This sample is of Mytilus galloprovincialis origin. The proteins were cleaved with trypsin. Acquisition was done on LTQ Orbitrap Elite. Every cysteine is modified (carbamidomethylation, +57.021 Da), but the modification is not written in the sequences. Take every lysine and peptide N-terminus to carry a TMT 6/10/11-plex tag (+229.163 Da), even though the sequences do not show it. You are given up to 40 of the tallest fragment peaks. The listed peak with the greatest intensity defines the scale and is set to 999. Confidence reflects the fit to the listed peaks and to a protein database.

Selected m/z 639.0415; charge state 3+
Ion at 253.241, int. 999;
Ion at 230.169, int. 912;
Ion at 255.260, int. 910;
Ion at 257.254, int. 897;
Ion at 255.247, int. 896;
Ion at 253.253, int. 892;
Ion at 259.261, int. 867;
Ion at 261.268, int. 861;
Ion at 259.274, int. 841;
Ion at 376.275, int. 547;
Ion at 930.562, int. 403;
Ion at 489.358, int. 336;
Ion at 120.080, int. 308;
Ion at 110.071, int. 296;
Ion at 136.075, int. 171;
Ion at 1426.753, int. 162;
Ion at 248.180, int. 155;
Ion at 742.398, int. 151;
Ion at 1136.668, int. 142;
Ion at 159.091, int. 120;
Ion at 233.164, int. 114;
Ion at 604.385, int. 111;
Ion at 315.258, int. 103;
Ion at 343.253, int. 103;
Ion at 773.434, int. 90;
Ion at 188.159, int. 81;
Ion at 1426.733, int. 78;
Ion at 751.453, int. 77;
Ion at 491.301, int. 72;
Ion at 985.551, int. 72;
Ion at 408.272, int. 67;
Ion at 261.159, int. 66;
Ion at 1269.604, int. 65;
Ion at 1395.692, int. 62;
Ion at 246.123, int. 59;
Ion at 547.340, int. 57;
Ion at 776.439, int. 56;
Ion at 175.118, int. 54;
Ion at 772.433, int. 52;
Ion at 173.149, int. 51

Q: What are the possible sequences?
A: {"IKDDAYFDIK": "high"}

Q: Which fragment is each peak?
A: immonium F 120.08, immonium Y 136.08, whole tag 230.17, a(1) 315.26, b(1) 343.25, y(1) 376.28, b(3)(2+) 408.27, y(2) 489.36, y(3) 604.39, y(4) 751.45, b(4) 930.56, y(6) 985.55, b(8) 1426.75

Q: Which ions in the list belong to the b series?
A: b1, b3, b4 and b8.